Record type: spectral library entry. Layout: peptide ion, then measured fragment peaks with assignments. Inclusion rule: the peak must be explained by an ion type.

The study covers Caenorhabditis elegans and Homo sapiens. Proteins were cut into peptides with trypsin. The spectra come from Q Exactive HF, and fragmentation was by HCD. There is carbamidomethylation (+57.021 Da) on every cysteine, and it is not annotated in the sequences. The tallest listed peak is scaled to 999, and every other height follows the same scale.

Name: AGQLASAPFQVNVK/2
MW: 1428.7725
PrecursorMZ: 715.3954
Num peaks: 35
101.071 697 a2
120.081 451 immonium F
129.066 264 b2
129.102 214 y1-H2O
130.087 107 y1-NH3
141.103 86 int(AP-CO)
147.113 221 y1
169.098 115 int(AP)
185.129 109 int(LA)
186.088 274 int(GQ)
214.155 73 int(QL-CO)
217.133 79 int(PF-CO)
228.135 74 int(QV)
229.131 140 a3
242.151 105 int(QL)
245.130 75 int(PF)
257.125 999 b3
299.172 104 int(GQL)
342.216 87 y3-H2O
343.198 86 y3-NH3
360.224 274 y3
370.210 176 b4
373.186 469 int(PFQ)
441.248 85 b5
459.293 219 y4
472.255 170 int(PFQV)
510.269 114 b6-H2O
586.301 136 int(PFQVN)
685.368 131 int(PFQVNV)
814.453 81 y7-NH3
831.475 642 y7
902.509 175 y8
989.543 385 y9
1060.579 310 y10
1173.671 105 y11
Confidence in the match: 99%

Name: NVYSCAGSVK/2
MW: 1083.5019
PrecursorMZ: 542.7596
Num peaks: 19
84.081 114 immonium K-NH3
87.056 40 a1
129.102 220 y1-H2O
130.086 95 y1-NH3
133.043 36 immonium C(cam)
136.076 199 immonium Y
147.113 258 y1
186.124 999 a2
214.118 189 b2
246.180 25 y2
333.210 29 y3
376.127 27 int(SCAG)
377.180 27 b3
390.236 93 y4
461.269 64 y5
621.303 45 y6
708.336 185 y7
853.383 31 y8-H2O
871.398 269 y8
Confidence in the match: 99%